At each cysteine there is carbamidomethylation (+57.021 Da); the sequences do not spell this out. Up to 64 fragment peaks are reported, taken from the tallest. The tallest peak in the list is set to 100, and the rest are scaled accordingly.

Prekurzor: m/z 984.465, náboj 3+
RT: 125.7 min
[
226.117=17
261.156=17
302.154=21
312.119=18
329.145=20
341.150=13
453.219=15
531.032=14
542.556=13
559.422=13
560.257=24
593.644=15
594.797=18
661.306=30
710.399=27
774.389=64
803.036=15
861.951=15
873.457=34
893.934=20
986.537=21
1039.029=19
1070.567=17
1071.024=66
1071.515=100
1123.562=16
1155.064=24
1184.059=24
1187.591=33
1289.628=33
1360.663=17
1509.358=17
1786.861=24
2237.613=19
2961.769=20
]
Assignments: 560.257 = y4, 661.306 = y5 +T, 774.389 = y6 +L, 873.457 = y7 +V, 986.537 = y8 +L, 1289.628 = y10 +CE[Methyl], 1360.663 = y11 +A, 1786.861 = y16, 893.934 = y16++, 1071.024 = y19++ +PWA, 1155.064 = y21++ +PA, 329.145 = b3 +AQE, 312.119 = b3-NH3, 226.117 = internal AGP
Peptide matches:
  AQEADAGPAPWASGPNAACE[Methyl]LVLTTM[Oxidation]HR, 40%
  something else, 60%
Observed mass: 2950.373 Da

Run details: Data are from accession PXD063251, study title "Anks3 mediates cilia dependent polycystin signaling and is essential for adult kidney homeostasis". The sample derives from Mus musculus. Conditions of this sample: strain: Pkd1 flox/flox; Pax8rtTA; TetOCre; material: primary kidney cell culture; extract: anti-Anks3 immunoprecipitate, 75 kDa gel band. Digestion protease: trypsin. The data come from Q Exactive Plus.